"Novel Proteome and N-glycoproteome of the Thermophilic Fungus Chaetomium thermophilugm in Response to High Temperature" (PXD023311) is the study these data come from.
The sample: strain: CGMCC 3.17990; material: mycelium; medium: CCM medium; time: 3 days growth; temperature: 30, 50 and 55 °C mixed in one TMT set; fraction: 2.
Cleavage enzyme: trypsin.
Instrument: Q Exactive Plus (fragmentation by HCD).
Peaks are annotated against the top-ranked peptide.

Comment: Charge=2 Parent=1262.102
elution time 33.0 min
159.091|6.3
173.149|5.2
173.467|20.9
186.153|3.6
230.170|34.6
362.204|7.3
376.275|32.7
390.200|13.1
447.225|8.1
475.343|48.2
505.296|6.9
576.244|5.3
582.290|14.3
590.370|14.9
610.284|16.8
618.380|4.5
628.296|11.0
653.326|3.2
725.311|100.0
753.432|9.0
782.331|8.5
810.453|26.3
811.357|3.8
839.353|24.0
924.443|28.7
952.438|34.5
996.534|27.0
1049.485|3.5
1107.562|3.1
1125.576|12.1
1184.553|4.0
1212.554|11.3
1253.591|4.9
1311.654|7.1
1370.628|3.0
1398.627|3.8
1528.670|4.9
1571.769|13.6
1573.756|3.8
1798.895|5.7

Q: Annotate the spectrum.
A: 376.275 y1+ +K[TMT6plex], 475.343 y2+ +V, 590.370 y3+ +D, 753.432 y4+ +Y, 810.453 y5+ +G, 996.534 y6+ +W, 1125.576 y7+ +E, 1311.654 y8+ +W, 1571.769 y10+ +PY, 1798.895 y13+ +GGL, 390.200 b1+ +[TMT6plex]-C[Carbamidomethyl], 447.225 b2+ +G, 610.284 b3+ +Y, 725.311 b4+ +N[Deamidated], 782.331 b5+ +G, 839.353 b6+ +G, 952.438 b7+ +L, 1049.485 b8+ +P, 1212.554 b9+ +Y, 1398.627 b10+ +W, 1107.562 y7-H2O+, 362.204 a1+, 582.290 a3+, 811.357 a6+, 924.443 a7+, 1184.553 a9+, 1370.628 a10+, 1253.591 precursor-NH3++, 576.244 internal PYWE, 159.091 immonium W, 230.170 cleaved tag

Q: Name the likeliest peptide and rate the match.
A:
  [TMT6plex]-C[Carbamidomethyl]GYN[Deamidated]GGLPYWEWGYDVK[TMT6plex] - firm